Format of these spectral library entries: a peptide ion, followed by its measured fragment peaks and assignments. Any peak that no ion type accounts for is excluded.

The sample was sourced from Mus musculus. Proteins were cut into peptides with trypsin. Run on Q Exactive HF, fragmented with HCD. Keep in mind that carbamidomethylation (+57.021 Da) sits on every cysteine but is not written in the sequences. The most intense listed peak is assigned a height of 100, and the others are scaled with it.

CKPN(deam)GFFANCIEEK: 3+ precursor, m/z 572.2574
147.11; 51 y1,
258.14; 31 y2-18,
270.11; 19 internal PN(deam)G,
276.16; 32 y2,
387.19; 52 y3-18,
405.20; 33 y3,
417.18; 32 internal PN(deam)GF,
518.28; 36 y4,
558.23; 25 b5,
678.31; 48 y5,
687.29; 20 b6-18,
688.28; 38 b6-17,
705.30; 100 b6,
775.33; 22 y6-17,
792.36; 92 y6,
846.37; 20 y7-17,
852.37; 24 b7,
863.39; 93 y7,
1010.46; 24 y8
Match probability: 95%